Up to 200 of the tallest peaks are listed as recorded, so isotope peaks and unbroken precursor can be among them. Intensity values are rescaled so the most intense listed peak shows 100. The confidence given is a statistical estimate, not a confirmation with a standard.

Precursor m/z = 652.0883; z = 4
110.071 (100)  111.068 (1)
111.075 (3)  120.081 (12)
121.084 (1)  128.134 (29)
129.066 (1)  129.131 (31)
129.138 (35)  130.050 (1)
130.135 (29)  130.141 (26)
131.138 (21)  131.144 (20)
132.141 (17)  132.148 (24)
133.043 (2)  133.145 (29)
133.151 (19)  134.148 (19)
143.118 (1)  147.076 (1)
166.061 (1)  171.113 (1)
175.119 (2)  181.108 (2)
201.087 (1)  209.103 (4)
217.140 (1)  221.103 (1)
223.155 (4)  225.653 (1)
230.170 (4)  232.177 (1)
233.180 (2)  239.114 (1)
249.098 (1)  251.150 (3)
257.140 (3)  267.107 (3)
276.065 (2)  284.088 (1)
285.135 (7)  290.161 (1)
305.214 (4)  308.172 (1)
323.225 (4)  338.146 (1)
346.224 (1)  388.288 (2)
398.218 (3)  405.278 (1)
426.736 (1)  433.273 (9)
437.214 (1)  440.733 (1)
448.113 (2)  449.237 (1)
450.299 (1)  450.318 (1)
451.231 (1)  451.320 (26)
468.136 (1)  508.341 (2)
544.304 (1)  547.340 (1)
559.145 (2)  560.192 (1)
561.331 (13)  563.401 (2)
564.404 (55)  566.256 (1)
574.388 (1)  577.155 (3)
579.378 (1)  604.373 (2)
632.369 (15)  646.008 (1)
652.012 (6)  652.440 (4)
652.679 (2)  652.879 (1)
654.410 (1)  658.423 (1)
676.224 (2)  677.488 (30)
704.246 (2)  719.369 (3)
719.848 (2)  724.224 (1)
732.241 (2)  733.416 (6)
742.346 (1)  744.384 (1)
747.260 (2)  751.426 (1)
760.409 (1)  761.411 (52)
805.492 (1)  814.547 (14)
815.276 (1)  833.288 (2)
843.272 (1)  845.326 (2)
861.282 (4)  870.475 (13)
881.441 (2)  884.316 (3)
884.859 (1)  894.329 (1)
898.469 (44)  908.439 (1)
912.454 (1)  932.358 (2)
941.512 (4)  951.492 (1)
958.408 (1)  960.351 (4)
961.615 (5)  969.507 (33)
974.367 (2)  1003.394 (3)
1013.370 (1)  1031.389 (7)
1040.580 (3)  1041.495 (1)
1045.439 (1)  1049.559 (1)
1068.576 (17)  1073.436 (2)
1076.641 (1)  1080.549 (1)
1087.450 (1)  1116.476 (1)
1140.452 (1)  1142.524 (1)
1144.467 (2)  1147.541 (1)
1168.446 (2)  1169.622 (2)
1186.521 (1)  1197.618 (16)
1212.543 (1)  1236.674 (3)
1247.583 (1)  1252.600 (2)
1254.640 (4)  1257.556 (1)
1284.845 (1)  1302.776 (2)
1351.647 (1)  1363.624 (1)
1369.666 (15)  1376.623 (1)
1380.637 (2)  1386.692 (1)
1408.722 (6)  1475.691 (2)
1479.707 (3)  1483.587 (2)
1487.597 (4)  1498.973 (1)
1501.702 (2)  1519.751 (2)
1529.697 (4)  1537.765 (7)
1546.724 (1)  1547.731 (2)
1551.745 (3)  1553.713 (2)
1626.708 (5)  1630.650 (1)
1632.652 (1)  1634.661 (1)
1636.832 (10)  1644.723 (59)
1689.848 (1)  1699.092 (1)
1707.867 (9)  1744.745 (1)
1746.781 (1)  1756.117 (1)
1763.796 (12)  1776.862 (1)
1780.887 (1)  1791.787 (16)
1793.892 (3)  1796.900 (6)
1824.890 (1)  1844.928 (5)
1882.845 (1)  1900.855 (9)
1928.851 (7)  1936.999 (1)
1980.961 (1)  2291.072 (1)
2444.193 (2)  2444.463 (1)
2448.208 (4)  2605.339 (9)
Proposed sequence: (tmtpro)-QQAEHAVEGDC(cam)DFHILK(tmtpro) (prob. 99%)
PTMs: a TMTpro tag on the N-terminus, carbamidomethylation on C11 and a TMTpro tag on K17; Molecular formula: C101[13C]14H179N27[15N]4O35S; Precursor mass error: -0.4 ppm; Taxon: Rattus norvegicus; Residues the ladder does not order: none
Peak labels:
y1+: 451.320
y2+: 564.404
y3+: 677.488
y4+: 814.547
y5+: 961.615
y6+: 1076.641
y7+: 1236.674
y9+: 1408.722
y10+: 1537.765
y11+: 1636.832
y12+: 1707.867
y13+: 1844.928
b1+: 433.273
b2+: 561.331
b3+: 632.369
b4+: 761.411
b5+: 898.469
b6+: 969.507
b7+: 1068.576
b8+: 1197.618
b9+: 1254.640
b10+: 1369.666
b11+: 1529.697
b12+: 1644.723
b13+: 1791.787
b14+: 1928.851
y10-H2O+: 1519.751
y12-H2O+: 1689.848
b2-NH3+: 544.304
b4-NH3+: 744.384
b5-NH3+: 881.441
b5-H2O++: 440.733
b6-H2O+: 951.492
b10-H2O+: 1351.647
b12-H2O+: 1626.708
a1+: 405.278
a3+: 604.373
a4+: 733.416
a5+: 870.475
a6+: 941.512
a7+: 1040.580
a8+: 1169.622
a11+: 1501.702
a13+: 1763.796
a14+: 1900.855
precursor+: 2605.339
AV-CO internal: 143.118
AV internal: 171.113
HA-CO internal: 181.108
AE internal: 201.087
HA internal: 209.103
HI-CO internal: 223.155
EH-CO internal: 239.114
EH-H2O internal: 249.098
HI internal: 251.150
FH-CO internal: 257.140
EH internal: 267.107
DC(cam) internal: 276.065
FH internal: 285.135
HAV internal: 308.172
AEH internal: 338.146
FHI internal: 398.218
EHAV internal: 437.214
GDC(cam)D internal: 448.113
C(cam)DFH internal: 560.192
Imm-H: 110.071
Imm-F: 120.081
Imm-C(cam): 133.043
whole tag: 305.214
tag reporter: 128.134
tag reporter: 129.131
tag reporter: 129.138
tag reporter: 130.135
tag reporter: 130.141
tag reporter: 131.138
tag reporter: 131.144
tag reporter: 132.141
tag reporter: 132.148
tag reporter: 133.145
tag reporter: 133.151
tag reporter: 134.148
Imm-H M+1: 111.075
Imm-F M+1: 121.084

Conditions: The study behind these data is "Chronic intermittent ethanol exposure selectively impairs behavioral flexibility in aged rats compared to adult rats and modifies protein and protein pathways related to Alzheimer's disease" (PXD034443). The biological material was derived from Rattus norvegicus. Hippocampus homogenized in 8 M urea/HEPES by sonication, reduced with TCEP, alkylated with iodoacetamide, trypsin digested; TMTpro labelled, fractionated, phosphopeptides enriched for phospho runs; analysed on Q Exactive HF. The digestion used trypsin. The instrument used was Q Exactive HF.